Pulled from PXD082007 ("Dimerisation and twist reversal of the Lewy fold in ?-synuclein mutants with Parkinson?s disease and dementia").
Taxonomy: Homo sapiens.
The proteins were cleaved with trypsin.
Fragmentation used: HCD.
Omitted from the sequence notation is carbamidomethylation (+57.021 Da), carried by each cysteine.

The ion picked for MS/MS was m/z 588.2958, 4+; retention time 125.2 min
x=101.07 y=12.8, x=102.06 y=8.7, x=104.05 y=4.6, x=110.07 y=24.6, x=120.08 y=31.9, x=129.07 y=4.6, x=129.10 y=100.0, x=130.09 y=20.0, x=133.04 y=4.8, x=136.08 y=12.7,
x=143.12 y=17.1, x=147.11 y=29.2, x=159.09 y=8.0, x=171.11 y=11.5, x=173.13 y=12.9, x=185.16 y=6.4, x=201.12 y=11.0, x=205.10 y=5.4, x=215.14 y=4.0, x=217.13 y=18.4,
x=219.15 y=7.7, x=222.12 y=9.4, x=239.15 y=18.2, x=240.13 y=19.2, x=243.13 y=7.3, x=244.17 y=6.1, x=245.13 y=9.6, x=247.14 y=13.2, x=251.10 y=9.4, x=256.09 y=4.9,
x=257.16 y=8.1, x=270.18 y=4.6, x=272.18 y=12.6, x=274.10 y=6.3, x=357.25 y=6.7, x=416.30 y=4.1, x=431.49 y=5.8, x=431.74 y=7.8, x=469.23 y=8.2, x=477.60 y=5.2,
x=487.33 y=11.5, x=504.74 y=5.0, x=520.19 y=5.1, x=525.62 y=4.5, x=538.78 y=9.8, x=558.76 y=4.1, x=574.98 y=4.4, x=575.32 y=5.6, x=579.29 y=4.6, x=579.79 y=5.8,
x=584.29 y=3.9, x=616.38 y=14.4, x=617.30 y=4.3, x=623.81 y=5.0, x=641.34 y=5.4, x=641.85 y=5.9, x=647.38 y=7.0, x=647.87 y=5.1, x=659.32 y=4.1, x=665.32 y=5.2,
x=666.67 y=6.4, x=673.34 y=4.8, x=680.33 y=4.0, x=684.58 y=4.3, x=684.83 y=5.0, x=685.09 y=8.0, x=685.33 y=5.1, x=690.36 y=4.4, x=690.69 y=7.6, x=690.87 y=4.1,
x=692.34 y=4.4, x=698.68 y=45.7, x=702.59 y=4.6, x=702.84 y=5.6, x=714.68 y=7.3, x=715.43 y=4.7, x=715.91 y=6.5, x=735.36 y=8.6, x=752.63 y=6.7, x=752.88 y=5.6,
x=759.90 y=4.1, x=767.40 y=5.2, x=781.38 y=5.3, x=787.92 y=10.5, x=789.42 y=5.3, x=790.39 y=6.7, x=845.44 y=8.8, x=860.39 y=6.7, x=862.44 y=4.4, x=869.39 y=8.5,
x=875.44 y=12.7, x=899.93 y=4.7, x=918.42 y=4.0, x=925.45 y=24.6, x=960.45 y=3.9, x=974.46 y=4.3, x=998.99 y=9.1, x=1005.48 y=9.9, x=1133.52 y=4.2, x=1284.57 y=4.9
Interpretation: KQPFCDGSHFFQRTGLSPLK
Reliability: high, 99%
Elemental formula: C106H160N30O29S; Monoisotopic mass: 2349.1688 Da; Error: -6.3 ppm; Matched intensity: 46%; Bonds covered: 10 of 19; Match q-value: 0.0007; Organism: Homo sapiens; Measured neutral mass: 2349.154 Da; Order not shown by the fragments: K1-Q2, G7-S8, F10-R13, T14-S17, P18-L19
What each peak is: 147.11: y1, 357.25: y3, 715.43: y7, 647.38: y11^2, 715.91: y12^2, 477.60: y12^3, 787.92: y14^2, 525.62: y14^3, 845.44: y15^2, 925.45: y16^2, 617.30: y16^3, 998.99: y17^2, 698.68: y18^3, 257.16: b2, 665.32: b17^3, 735.36: b19^3, 129.10: y1-18, 130.09: y1-17, 270.18: y5-18^2, 239.15: b2-18, 240.13: b2-17, 120.08: b2-18^2, 860.39: b14-17^2, 101.07: imm Q, 110.07: imm H, 133.04: imm C(cam)